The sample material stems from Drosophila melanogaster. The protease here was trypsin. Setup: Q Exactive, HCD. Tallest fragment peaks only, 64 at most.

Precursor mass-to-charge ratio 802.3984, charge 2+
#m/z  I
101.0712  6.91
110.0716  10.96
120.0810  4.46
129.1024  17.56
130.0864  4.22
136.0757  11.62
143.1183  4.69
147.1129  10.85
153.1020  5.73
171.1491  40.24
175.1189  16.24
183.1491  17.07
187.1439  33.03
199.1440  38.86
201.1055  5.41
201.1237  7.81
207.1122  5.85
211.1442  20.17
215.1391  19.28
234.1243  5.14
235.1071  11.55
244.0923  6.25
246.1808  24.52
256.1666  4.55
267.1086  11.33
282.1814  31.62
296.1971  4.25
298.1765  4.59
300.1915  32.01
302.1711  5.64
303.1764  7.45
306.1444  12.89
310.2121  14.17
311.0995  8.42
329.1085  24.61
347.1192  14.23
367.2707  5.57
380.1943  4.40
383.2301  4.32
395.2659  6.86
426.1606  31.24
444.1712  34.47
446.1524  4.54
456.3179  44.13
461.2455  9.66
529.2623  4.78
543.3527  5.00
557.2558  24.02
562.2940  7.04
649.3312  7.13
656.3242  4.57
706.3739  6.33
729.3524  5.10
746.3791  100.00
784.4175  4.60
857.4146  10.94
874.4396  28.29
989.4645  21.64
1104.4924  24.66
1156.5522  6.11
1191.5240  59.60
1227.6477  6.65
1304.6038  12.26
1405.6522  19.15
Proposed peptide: VVTLSDDQPSTSAGAR
Reliability: 99%
Modified residues: none; Chemical formula: C65H110N20O27; Calculated mass: 1602.7849 Da; Error: -1.7 ppm; Share of listed intensity explained: 56%; Backbone bonds with an ion: 12 of 15; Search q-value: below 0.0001; Observed mass: 1602.782 Da
Annotation: 101.0712 imm(Q), 171.1491 a2, 175.1189 y1, 187.1439 internal TL-CO, 199.1440 b2, 201.1237 internal VT, 215.1391 internal TL, 244.0923 internal DQ, 282.1814 b3-H2O, 300.1915 b3, 302.1711 internal TLS, 303.1764 y3, 395.2659 b4-H2O, 446.1524 internal SDDQ, 461.2455 y5, 562.2940 y6, 649.3312 y7, 729.3524 y8-NH3, 746.3791 y8, 857.4146 y9-NH3, 874.4396 y9, 989.4645 y10, 1104.4924 y11, 1191.5240 y12, 1304.6038 y13, 1405.6522 y14